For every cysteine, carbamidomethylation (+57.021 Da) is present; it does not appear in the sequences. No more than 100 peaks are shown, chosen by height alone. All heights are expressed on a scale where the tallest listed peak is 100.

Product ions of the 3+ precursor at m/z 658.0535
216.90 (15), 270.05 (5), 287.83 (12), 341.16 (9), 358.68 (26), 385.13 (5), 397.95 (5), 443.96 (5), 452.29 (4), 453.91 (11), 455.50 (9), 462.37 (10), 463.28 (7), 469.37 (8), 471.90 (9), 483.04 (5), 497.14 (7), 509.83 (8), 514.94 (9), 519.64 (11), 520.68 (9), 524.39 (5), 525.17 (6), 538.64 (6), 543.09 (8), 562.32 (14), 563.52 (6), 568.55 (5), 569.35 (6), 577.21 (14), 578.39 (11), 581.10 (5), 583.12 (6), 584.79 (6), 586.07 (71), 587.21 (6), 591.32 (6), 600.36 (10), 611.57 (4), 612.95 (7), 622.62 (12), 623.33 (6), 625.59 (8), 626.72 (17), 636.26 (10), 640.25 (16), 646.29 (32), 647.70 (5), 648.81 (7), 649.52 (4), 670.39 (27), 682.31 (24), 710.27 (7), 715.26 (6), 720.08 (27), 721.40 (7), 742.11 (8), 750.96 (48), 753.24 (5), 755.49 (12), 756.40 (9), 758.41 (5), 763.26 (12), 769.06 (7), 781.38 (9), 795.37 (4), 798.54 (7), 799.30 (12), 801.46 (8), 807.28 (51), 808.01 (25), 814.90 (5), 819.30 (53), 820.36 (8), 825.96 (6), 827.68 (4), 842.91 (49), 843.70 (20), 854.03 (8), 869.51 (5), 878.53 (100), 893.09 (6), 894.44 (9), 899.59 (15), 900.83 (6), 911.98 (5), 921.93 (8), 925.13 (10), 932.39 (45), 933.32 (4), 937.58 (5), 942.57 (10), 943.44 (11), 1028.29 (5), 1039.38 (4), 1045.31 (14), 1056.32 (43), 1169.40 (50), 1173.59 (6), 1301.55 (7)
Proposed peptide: SEAAIAKKQLLVEELTTK 0.99
Mods: none
Mass error: +6.8 ppm
Cleavages seen: 13 of 17
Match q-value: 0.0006
From protein: Large ribosomal subunit protein uL10 (rplJ, A0A2T5IJD6)
Taxon: Trichococcus patagoniensis
Neutral mass: 1971.139 Da
Matched peaks: 591.32 y5; 720.08 y6; 819.30 y7; 932.39 y8; 1045.31 y9; 1173.59 y10; 1301.55 y11; 715.26 y12^2+; 750.96 y13^2+; 807.28 y14^2+; 842.91 y15^2+; 562.32 y15^3+; 878.53 y16^2+; 586.07 y16^3+; 943.44 y17^2+; 216.90 b2; 287.83 b3; 471.90 b5; 543.09 b6; 799.30 b8; 577.21 b11^2+; 626.72 b12^2+; 453.91 b5-H2O; 781.38 b8-H2O; 682.31 b13-H2O^2+; 820.36 y7 13C; 933.32 y8 13C

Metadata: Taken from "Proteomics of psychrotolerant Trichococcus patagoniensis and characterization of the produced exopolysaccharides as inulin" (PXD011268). organism=Trichococcus patagoniensis. The sample: strain: DSM 18806T; material: cells; treatment: growth at 0 °C; extract: French press lysate, in-gel tryptic digest; fraction: gel slice d. For digestion, trypsin was used. Spectra were acquired by CID fragmentation; the instrument was LTQ Orbitrap. Fragment m/z values are accurate only to about 0.5.